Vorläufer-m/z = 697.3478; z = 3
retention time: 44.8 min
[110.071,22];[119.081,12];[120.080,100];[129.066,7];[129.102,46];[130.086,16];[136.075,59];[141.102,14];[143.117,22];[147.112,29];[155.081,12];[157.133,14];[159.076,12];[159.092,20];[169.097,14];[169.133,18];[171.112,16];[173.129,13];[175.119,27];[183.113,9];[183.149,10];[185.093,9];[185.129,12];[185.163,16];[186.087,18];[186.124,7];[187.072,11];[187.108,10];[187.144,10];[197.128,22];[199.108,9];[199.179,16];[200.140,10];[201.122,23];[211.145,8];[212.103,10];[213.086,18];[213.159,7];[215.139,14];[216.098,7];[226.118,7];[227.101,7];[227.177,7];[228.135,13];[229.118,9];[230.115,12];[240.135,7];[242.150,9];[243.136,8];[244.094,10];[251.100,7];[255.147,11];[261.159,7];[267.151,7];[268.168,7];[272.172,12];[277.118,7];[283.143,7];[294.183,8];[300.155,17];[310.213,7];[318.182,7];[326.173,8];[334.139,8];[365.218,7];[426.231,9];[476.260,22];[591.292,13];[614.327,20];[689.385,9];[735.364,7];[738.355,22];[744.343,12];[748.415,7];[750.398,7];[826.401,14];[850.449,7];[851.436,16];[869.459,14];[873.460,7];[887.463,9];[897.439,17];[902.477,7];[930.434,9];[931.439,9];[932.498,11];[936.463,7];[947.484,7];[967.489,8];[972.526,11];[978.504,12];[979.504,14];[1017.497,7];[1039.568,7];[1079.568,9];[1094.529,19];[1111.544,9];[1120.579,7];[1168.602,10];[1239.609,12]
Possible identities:
1. DRLTQPDAVN(deam)GALFDGFPR	firm
Modified residues: deamidation on N10
Elemental formula: C92H140N26O30
Theoretical neutral mass: 2089.0229 Da
Precursor error: -0.6 ppm
Explained intensity: 28%
Bond coverage: 11 of 18
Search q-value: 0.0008
Precursor neutral mass: 2089.022 Da
Order taken from the database: D1-Q5, P6-D7, G11-A12, G16-F17
Ion assignments: 120.080 immonium F | 175.119 y1 | 738.355 y6 | 476.260 y4 | 614.327 b5 | 1094.529 y10 | 897.439 b8 | 851.436 y7 | 826.401 b7 | 979.504 y9 | 591.292 y5 | 1239.609 b12 | 272.172 y2 | 978.504 b9-18 | 255.147 y2-17 | 244.094 internal-N(deam)GA | 242.150 internal-GAL | 426.231 y7^2 | 1111.544 b10

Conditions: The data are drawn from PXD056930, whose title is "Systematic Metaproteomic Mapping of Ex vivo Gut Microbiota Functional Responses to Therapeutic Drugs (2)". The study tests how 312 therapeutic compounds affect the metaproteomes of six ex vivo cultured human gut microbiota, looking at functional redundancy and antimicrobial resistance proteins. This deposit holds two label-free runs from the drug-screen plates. Sample details: organism: human gut metagenome; material: feces (ex vivo cultured gut microbiota). The sample was digested using trypsin. For these measurements the instrument was Orbitrap Exploris 480 and fragmentation was done by HCD.